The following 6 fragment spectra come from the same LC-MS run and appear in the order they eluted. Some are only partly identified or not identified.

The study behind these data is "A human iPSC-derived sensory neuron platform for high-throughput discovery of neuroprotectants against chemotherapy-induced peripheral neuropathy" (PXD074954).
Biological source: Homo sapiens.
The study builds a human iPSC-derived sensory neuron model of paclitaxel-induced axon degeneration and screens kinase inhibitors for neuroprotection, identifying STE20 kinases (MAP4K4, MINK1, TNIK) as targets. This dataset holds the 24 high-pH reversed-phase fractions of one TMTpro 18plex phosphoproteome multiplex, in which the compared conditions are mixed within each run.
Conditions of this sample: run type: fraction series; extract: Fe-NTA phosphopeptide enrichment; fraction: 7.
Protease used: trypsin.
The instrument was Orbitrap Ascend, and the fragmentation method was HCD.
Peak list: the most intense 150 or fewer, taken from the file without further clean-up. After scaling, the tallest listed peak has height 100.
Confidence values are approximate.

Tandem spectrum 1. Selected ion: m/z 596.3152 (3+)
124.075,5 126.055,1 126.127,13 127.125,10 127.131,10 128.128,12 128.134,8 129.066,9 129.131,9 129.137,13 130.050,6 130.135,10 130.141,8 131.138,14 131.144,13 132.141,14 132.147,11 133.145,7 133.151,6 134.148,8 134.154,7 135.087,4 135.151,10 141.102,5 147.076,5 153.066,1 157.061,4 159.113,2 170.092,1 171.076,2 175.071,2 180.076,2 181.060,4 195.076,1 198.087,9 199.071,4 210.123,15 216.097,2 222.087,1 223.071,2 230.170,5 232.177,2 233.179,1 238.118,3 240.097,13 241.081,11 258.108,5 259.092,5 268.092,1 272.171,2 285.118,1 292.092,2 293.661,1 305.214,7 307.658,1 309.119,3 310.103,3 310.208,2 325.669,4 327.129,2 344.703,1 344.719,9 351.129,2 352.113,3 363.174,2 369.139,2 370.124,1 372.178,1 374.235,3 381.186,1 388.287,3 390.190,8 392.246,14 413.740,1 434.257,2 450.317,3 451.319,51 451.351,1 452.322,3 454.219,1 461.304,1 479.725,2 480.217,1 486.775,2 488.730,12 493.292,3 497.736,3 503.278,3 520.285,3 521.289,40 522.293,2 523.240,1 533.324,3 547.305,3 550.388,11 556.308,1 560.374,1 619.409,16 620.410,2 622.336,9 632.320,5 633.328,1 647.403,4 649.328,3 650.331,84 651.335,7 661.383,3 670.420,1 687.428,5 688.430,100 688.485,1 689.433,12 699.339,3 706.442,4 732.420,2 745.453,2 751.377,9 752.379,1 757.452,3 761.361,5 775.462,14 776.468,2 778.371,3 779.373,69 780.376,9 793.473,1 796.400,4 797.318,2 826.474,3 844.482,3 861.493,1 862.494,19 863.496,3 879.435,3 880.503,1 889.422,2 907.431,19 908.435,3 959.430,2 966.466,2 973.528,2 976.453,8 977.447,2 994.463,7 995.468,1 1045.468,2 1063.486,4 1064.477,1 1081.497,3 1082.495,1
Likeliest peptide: (tmtpro)-SEEEQSSSS(-h2o)VK(tmtpro)
Estimated probability: 90%
Alternative assignments: -
Calculated mass: 1785.9242 Da
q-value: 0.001
Protein match: Heterogeneous nuclear ribonucleoproteins C1/C2 (HNRNPC, P07910)
Protein's organism: Homo sapiens
What each peak is: 451.32: y1; 550.39: y2; 619.41: y3; 310.21: y3++; 706.44: y4; 793.47: y5; 880.50: y6; 392.25: b1; 521.29: b2; 650.33: b3; 779.37: b4; 907.43: b5; 994.46: b6; 1081.50: b7; 688.43: y4-H2O; 344.72: y4-H2O++; 775.46: y5-H2O; 862.49: y6-H2O; 503.28: b2-H2O; 632.32: b3-H2O; 761.36: b4-H2O; 889.42: b5-H2O; 976.45: b6-H2O; 1063.49: b7-H2O; 493.29: a2; 622.34: a3; 751.38: a4; 879.44: a5; 966.47: a6; 129.07: internal SS(-h2o)-CO; 147.08: internal SS-CO; 157.06: internal SS(-h2o); 175.07: internal SS; 198.09: internal QS-H2O; 216.10: internal QS; 240.10: internal EQ-H2O; 241.08: internal EE-H2O; 258.11: internal EQ; 259.09: internal EE; 305.21: whole tag; 126.13: reporter; 127.13: reporter; 127.13: reporter; 128.13: reporter; 128.13: reporter; 129.13: reporter; 129.14: reporter; 130.14: reporter; 130.14: reporter; 131.14: reporter; 131.14: reporter; 132.14: reporter; 132.15: reporter; 133.15: reporter; 133.15: reporter; 134.15: reporter; 134.15: reporter; 135.15: reporter; 452.32: y1 iso1; 522.29: b2 iso1; 620.41: y3 iso1; 633.33: b3-H2O iso1; 651.34: b3 iso1; 689.43: y4-H2O iso1; 752.38: a4 iso1; 776.47: y5-H2O iso1; 780.38: b4 iso1; 863.50: y6-H2O iso1; 908.44: b5 iso1; 995.47: b6 iso1; 1082.50: b7 iso1

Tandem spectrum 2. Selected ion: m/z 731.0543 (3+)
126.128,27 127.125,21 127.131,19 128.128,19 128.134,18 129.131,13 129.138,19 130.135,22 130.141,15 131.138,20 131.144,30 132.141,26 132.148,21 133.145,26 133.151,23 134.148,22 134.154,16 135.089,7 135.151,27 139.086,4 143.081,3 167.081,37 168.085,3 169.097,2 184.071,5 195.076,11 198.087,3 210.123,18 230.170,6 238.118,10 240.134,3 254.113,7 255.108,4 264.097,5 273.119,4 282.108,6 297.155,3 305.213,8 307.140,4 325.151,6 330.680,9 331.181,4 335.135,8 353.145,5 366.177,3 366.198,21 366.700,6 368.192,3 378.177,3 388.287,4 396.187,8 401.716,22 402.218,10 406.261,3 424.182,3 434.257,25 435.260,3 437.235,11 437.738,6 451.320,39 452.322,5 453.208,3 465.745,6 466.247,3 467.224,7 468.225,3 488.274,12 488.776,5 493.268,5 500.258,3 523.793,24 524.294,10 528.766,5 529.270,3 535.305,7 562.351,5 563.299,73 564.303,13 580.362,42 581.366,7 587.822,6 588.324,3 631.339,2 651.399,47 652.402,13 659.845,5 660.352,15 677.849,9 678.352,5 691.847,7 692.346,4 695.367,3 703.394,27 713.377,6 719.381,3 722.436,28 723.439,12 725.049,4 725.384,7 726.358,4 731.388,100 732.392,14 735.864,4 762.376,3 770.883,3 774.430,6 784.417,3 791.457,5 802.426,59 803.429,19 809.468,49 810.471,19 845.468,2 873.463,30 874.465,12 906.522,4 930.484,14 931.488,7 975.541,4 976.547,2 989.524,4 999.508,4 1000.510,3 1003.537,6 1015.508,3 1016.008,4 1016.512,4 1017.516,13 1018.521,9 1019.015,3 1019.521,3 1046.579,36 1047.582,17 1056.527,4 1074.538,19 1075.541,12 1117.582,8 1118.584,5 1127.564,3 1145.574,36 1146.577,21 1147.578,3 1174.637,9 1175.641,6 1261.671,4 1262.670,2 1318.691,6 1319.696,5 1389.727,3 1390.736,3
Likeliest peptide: (tmtpro)-EEPAAAGSGAAS(-h2o)PSAAEK(tmtpro)
Estimated probability: 90%
Alternative assignments: -
Calculated mass: 2190.1414 Da
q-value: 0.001
Protein match: Myristoylated alanine-rich C-kinase substrate (MARCKS, P29966)
Protein's organism: Homo sapiens
What each peak is: 451.32: y1; 580.36: y2; 651.40: y3; 722.44: y4; 809.47: y5; 906.52: y6; 975.54: y7; 488.27: y7++; 1046.58: y8; 523.79: y8++; 1174.64: y10; 587.82: y10++; 1261.67: y11; 631.34: y11++; 1318.69: y12; 659.85: y12++; 1389.73: y13; 695.37: y13++; 434.26: b1; 563.30: b2; 660.35: b3; 802.43: b5; 873.46: b6; 930.48: b7; 1017.52: b8; 1074.54: b9; 1145.57: b10; 562.35: y2-H2O; 791.46: y5-H2O; 713.38: b4-H2O; 784.42: b5-H2O; 999.51: b8-H2O; 1056.53: b9-H2O; 1127.56: b10-H2O; 406.26: a1; 535.31: a2; 774.43: a5; 845.47: a6; 989.52: a8; 1117.58: a10; 725.05: prec-H2O+++; 725.38: prec-NH3+++; 139.09: internal S(-h2o)P-CO; 143.08: internal AA; 167.08: internal S(-h2o)P; 169.10: internal PA; 238.12: internal AS(-h2o)P; 240.13: internal PAA; 254.11: internal S(-h2o)PS; 273.12: internal AGSG; 325.15: internal AS(-h2o)PS; 368.19: internal PAAAG; 305.21: whole tag; 126.13: reporter; 127.13: reporter; 127.13: reporter; 128.13: reporter; 128.13: reporter; 129.13: reporter; 129.14: reporter; 130.14: reporter; 130.14: reporter; 131.14: reporter; 131.14: reporter; 132.14: reporter; 132.15: reporter; 133.15: reporter; 133.15: reporter; 134.15: reporter; 134.15: reporter; 135.15: reporter; 168.09: internal S(-h2o)P iso1; 435.26: b1 iso1; 452.32: y1 iso1; 488.78: y7++ iso1; 524.29: y8++ iso1; 564.30: b2 iso1; 581.37: y2 iso1; 588.32: y10++ iso1; 652.40: y3 iso1; 723.44: y4 iso1; 803.43: b5 iso1; 810.47: y5 iso1; 874.47: b6 iso1; 931.49: b7 iso1; 976.55: y7 iso1; 1000.51: b8-H2O iso1; 1018.52: b8 iso1; 1019.52: b8 iso2; 1047.58: y8 iso1; 1075.54: b9 iso1; 1118.58: a10 iso1; 1146.58: b10 iso1; 1147.58: b10 iso2; 1175.64: y10 iso1; 1262.67: y11 iso1; 1319.70: y12 iso1; 1390.74: y13 iso1

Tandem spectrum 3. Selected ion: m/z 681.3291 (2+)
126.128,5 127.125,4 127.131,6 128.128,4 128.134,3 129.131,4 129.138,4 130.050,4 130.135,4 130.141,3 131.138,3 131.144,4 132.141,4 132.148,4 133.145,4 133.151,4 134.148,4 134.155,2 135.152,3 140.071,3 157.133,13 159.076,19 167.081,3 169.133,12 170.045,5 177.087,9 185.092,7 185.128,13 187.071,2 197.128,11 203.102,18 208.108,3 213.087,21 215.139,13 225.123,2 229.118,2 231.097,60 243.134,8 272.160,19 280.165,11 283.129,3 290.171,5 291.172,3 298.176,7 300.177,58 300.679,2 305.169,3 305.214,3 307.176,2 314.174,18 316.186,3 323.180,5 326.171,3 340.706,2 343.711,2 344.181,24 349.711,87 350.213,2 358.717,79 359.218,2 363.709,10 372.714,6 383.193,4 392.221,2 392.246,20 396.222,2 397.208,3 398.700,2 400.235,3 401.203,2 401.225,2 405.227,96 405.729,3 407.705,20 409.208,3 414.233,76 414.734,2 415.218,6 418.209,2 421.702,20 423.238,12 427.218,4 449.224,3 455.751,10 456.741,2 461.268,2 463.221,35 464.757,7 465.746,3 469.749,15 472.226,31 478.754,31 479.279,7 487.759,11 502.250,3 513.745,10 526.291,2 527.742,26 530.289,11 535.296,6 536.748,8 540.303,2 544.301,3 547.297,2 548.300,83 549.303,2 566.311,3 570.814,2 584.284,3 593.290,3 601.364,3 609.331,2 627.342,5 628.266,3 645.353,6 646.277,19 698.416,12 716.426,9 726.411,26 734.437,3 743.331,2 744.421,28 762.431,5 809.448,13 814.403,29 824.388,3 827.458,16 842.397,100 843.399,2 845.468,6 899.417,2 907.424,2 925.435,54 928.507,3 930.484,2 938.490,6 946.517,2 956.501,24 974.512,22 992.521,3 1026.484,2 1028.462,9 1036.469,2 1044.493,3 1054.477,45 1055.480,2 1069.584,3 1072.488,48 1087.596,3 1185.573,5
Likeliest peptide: (tmtpro)-SSS(ph)PVTELAS
Estimated probability: 98%
Alternative assignments: -
Calculated mass: 1360.6448 Da
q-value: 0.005
Protein match: Serine/arginine repetitive matrix protein 2 (SRRM2, Q9UQ35)
Protein's organism: Homo sapiens
What each peak is: 177.09: y2; 290.17: y3; 392.25: b1; 479.28: b2; 646.28: b3; 743.33: b4; 842.40: b5; 1072.49: b7; 1185.57: b8; 159.08: y2-H2O; 272.16: y3-H2O; 401.20: y4-H2O; 502.25: y5-H2O; 461.27: b2-H2O; 548.30: b3-H3PO4; 628.27: b3-H2O; 645.35: b4-H3PO4; 744.42: b5-H3PO4; 824.39: b5-H2O; 845.47: b6-H3PO4; 925.44: b6-H2O; 974.51: b7-H3PO4; 1054.48: b7-H2O; 1087.60: b8-H3PO4; 814.40: a5; 1044.49: a7; 280.17: internal PVT-H2O; 298.18: internal PVT; 326.17: internal TEL-H2O; 344.18: internal TEL; 415.22: internal TELA; 427.22: internal PVTE; 540.30: internal PVTEL; 305.21: whole tag; 126.13: reporter; 127.13: reporter; 127.13: reporter; 128.13: reporter; 128.13: reporter; 129.13: reporter; 129.14: reporter; 130.14: reporter; 130.14: reporter; 131.14: reporter; 131.14: reporter; 132.14: reporter; 132.15: reporter; 133.15: reporter; 133.15: reporter; 134.15: reporter; 134.16: reporter; 135.15: reporter; 549.30: b3-H3PO4 iso1; 843.40: b5 iso1; 1055.48: b7-H2O iso1

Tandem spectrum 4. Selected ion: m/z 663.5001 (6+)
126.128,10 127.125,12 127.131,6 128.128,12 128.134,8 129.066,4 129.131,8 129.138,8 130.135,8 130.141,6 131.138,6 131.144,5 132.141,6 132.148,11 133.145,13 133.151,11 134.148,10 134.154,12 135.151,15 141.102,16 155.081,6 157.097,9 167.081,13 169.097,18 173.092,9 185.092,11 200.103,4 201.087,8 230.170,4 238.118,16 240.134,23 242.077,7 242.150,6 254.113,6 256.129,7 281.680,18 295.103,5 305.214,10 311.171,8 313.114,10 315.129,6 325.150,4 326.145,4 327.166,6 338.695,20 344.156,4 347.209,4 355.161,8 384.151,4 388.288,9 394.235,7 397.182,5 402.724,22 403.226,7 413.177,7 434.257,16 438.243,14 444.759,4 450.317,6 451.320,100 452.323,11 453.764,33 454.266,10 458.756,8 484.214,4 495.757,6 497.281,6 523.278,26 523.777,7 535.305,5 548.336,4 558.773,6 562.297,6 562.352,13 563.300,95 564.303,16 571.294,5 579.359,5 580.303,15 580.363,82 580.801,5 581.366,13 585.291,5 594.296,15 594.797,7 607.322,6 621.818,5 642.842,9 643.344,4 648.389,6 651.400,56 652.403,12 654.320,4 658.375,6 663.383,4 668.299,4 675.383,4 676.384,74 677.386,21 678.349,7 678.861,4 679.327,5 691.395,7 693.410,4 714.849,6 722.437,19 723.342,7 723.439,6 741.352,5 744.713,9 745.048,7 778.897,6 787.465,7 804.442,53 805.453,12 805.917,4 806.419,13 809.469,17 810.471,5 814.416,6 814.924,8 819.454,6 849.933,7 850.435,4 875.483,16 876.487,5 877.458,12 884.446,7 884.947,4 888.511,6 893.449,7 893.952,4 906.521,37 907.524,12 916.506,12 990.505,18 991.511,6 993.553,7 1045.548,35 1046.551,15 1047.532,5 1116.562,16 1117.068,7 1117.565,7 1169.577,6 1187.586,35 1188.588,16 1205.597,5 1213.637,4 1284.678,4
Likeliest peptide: (tmtpro)-EELQAN(deam)GS(ph)APAADK(tmtpro)EEPAAAGSGAASPSAAEK(tmtpro)
Estimated probability: 90%
Alternative assignments: -
Calculated mass: 3974.9568 Da
Protein match: Myristoylated alanine-rich C-kinase substrate (MARCKS, P29966)
Protein's organism: Homo sapiens
What each peak is: 451.32: y1; 580.36: y2; 651.40: y3; 722.44: y4; 809.47: y5; 906.52: y6; 453.76: y6++; 993.55: y7; 497.28: y7++; 434.26: b1; 563.30: b2; 676.38: b3; 804.44: b4; 875.48: b5; 990.51: b6; 1047.53: b7; 562.35: y2-H2O; 281.68: y2-H2O++; 888.51: y6-H2O; 444.76: y6-H2O++; 814.92: y16-H2O++; 658.38: b3-H2O; 1187.59: b9-H3PO4; 535.31: a2; 648.39: a3; 129.07: internal AG; 141.10: internal AP-CO; 157.10: internal SP-CO; 167.08: internal SP-H2O; 169.10: internal AP; 173.09: internal AE-CO; 185.09: internal SP; 200.10: internal QA; 201.09: internal AE; 238.12: internal ASP-H2O; 240.13: internal APA; 242.15: internal LQ; 256.13: internal ASP; 311.17: internal APAA; 315.13: internal QAN(deam); 327.17: internal AASP; 355.16: internal PAAD; 548.34: internal DK(tmtpro); 691.40: internal K(tmtpro)EE; 787.47: internal PAADK(tmtpro); 806.42: internal DK(tmtpro)EE; 916.51: internal PAADK(tmtpro)E; 305.21: whole tag; 126.13: reporter; 127.13: reporter; 127.13: reporter; 128.13: reporter; 128.13: reporter; 129.13: reporter; 129.14: reporter; 130.14: reporter; 130.14: reporter; 131.14: reporter; 131.14: reporter; 132.14: reporter; 132.15: reporter; 133.15: reporter; 133.15: reporter; 134.15: reporter; 134.15: reporter; 135.15: reporter; 452.32: y1 iso1; 454.27: y6++ iso1; 564.30: b2 iso1; 581.37: y2 iso1; 652.40: y3 iso1; 677.39: b3 iso1; 723.44: y4 iso1; 805.45: b4 iso1; 810.47: y5 iso1; 876.49: b5 iso1; 907.52: y6 iso1; 991.51: b6 iso1; 1188.59: b9-H3PO4 iso1

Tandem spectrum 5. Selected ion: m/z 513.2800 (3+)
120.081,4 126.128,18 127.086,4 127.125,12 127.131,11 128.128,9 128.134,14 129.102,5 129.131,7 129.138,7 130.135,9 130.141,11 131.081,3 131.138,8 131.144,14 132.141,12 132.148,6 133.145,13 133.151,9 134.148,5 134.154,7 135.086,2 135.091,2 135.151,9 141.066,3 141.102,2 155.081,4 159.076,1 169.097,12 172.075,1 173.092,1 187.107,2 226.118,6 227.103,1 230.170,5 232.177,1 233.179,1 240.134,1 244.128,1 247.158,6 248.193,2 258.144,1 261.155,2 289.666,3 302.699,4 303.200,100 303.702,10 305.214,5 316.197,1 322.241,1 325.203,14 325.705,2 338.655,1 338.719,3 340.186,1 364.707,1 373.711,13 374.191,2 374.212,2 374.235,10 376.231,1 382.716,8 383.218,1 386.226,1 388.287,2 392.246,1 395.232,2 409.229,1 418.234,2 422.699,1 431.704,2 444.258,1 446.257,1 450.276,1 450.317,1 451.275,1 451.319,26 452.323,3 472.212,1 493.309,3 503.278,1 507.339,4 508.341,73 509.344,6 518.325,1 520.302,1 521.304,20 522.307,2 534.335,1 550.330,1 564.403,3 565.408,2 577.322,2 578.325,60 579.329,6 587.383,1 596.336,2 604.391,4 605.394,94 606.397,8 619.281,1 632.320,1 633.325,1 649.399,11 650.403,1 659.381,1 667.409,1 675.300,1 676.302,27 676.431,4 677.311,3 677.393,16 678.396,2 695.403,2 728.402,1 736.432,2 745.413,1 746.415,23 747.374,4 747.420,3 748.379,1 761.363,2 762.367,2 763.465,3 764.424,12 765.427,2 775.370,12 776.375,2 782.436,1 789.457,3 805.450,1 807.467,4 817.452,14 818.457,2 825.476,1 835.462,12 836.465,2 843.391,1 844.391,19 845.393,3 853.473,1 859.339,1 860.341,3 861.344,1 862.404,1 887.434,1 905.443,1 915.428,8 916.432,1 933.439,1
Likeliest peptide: (tmtpro)-S(ph)FGVSAPGK(tmtpro)
Estimated probability: 99%
Alternative assignments: -
Calculated mass: 1536.8198 Da
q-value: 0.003
Protein match: Protein AHNAK2 (AHNAK2, Q8IVF2)
Protein's organism: Homo sapiens
What each peak is: 451.32: y1; 508.34: y2; 605.39: y3; 303.20: y3++; 676.43: y4; 338.72: y4++; 763.47: y5; 472.21: b1; 619.28: b2; 676.30: b3; 775.37: b4; 862.40: b5; 933.44: b6; 587.38: y3-H2O; 451.28: y7-H2O++; 521.30: b2-H3PO4; 578.33: b3-H3PO4; 677.39: b4-H3PO4; 764.42: b5-H3PO4; 844.39: b5-H2O; 835.46: b6-H3PO4; 915.43: b6-H2O; 747.37: a4; 905.44: a6; 127.09: internal PG-CO; 131.08: internal SA-CO; 141.07: internal SA-H2O; 141.10: internal AP-CO; 155.08: internal PG; 159.08: internal SA; 169.10: internal AP; 187.11: internal VS; 226.12: internal APG; 240.13: internal VSA-H2O; 244.13: internal GVS; 258.14: internal VSA; 120.08: imm. F; 305.21: whole tag; 126.13: reporter; 127.13: reporter; 127.13: reporter; 128.13: reporter; 128.13: reporter; 129.13: reporter; 129.14: reporter; 130.14: reporter; 130.14: reporter; 131.14: reporter; 131.14: reporter; 132.14: reporter; 132.15: reporter; 133.15: reporter; 133.15: reporter; 134.15: reporter; 134.15: reporter; 135.15: reporter; 303.70: y3++ iso1; 452.32: y1 iso1; 509.34: y2 iso1; 522.31: b2-H3PO4 iso1; 579.33: b3-H3PO4 iso1; 606.40: y3 iso1; 677.31: b3 iso1; 678.40: b4-H3PO4 iso1; 748.38: a4 iso1; 765.43: b5-H3PO4 iso1; 776.38: b4 iso1; 836.47: b6-H3PO4 iso1; 845.39: b5-H2O iso1; 916.43: b6-H2O iso1

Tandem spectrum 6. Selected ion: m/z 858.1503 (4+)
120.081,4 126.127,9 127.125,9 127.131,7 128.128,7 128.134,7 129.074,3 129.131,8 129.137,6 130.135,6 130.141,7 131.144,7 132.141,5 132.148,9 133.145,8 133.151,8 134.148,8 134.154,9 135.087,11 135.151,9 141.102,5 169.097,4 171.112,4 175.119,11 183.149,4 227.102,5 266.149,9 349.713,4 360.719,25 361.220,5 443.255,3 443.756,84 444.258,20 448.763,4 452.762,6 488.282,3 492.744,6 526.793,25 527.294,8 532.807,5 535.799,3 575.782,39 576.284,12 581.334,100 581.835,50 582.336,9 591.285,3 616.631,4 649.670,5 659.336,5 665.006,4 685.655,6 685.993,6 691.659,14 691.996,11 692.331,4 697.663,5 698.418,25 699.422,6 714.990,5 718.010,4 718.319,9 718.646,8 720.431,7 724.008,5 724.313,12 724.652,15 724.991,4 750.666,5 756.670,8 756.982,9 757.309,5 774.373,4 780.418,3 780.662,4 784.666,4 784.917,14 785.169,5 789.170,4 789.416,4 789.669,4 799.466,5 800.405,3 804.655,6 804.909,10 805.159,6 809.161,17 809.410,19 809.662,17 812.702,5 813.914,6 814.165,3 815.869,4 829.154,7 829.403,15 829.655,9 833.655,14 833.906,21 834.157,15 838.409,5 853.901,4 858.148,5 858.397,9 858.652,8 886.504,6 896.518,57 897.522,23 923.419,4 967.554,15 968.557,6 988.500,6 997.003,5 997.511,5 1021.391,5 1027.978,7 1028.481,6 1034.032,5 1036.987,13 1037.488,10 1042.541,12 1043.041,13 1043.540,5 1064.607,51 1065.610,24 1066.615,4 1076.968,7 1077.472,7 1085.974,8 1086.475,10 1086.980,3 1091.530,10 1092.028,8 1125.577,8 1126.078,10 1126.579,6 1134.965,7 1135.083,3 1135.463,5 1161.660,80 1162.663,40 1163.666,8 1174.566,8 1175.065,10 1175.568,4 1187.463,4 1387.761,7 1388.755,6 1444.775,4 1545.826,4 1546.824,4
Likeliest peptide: (tmtpro)-SATRPS(ph)PS(ph)PERSS(ph)TGPEPPAPTPLLAER
Estimated probability: 45%
Alternative assignments: (tmtpro)-SATRPS(ph)PS(ph)PERS(ph)STGPEPPAPTPLLAER (confidence 40%); (tmtpro)-SATRPS(ph)PS(ph)PERSST(ph)GPEPPAPTPLLAER (confidence 10%)
The doubt is over which residue is modified.
Protein match: Serine/arginine repetitive matrix protein 2 (SRRM2, Q9UQ35)
Protein's organism: Homo sapiens
What each peak is (first sequence): 175.12: y1; 488.28: y4; 698.42: y6; 349.71: y6++; 799.47: y7; 896.52: y8; 448.76: y8++; 967.55: y9; 1064.61: y10; 532.81: y10++; 1161.66: y11; 581.33: y11++; 1387.76: y13; 1444.78: y14; 1545.83: y15; 1091.53: y20++; 720.43: b4; 360.72: b4++; 492.74: b6++; 815.87: b11++; 1134.97: b17++; 756.98: b17+++; 1042.54: y20-H3PO4++; 1174.57: y22-H3PO4++; 886.50: b6-H3PO4; 443.76: b6-H3PO4++; 575.78: b8-H3PO4++; 1085.97: b17-H3PO4++; 833.66: prec-H3PO4++++; 853.90: prec-NH3++++; 858.15: prec++++; 141.10: internal PA-CO; 169.10: internal PA; 227.10: internal PE; 266.15: internal PPA; 126.13: reporter; 127.13: reporter; 127.13: reporter; 128.13: reporter; 128.13: reporter; 129.13: reporter; 129.14: reporter; 130.14: reporter; 130.14: reporter; 131.14: reporter; 132.14: reporter; 132.15: reporter; 133.15: reporter; 133.15: reporter; 134.15: reporter; 134.15: reporter; 135.15: reporter; 361.22: b4++ iso1; 444.26: b6-H3PO4++ iso1; 576.28: b8-H3PO4++ iso1; 581.84: y11++ iso1; 582.34: y11++ iso2; 699.42: y6 iso1; 757.31: b17+++ iso1; 833.91: prec-H3PO4++++ iso1; 834.16: prec-H3PO4++++ iso2; 858.40: prec++++ iso1; 858.65: prec++++ iso2; 897.52: y8 iso1; 968.56: y9 iso1; 1043.04: y20-H3PO4++ iso1; 1043.54: y20-H3PO4++ iso2; 1065.61: y10 iso1; 1066.62: y10 iso2; 1086.48: b17-H3PO4++ iso1; 1086.98: b17-H3PO4++ iso2; 1092.03: y20++ iso1; 1135.46: b17++ iso1; 1162.66: y11 iso1; 1163.67: y11 iso2; 1175.07: y22-H3PO4++ iso1; 1175.57: y22-H3PO4++ iso2; 1388.76: y13 iso1; 1546.82: y15 iso1